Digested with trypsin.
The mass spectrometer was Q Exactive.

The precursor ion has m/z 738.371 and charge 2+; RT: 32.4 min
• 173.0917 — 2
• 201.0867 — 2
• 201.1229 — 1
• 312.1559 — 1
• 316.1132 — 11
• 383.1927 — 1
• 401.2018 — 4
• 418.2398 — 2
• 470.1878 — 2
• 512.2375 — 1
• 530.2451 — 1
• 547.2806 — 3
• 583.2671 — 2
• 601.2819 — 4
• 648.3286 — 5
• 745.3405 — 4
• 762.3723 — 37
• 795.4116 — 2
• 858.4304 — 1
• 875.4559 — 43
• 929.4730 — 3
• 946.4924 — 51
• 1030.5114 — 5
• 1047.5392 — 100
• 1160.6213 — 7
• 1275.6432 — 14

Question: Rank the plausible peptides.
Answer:
1. AEDITAINTESGVR (0.99)

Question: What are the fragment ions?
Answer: 173.0917: a2 | 201.0867: b2 | 316.1132: b3 | 401.2018: internal-DITA | 418.2398: y4 | 512.2375: b5-H2O | 530.2451: b5 | 547.2806: y5 | 583.2671: b6-H2O | 601.2819: b6 | 648.3286: y6 | 745.3405: y7-NH3 | 762.3723: y7 | 858.4304: y8-NH3 | 875.4559: y8 | 946.4924: y9 | 1030.5114: y10-NH3 | 1047.5392: y10 | 1160.6213: y11 | 1275.6432: y12

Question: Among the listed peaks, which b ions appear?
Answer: b2, b3, b5 and b6.

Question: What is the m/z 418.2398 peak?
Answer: At m/z 418.2398: y4, corresponding to the last 4 residues (SGVR), charge 1+.

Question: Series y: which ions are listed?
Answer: y4, y5, y6, y7, y8, y9, y10, y11 and y12.

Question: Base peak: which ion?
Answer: Identity of m/z 1047.5392: y10 - the last 10 residues (TAINTESGVR), charge 1+.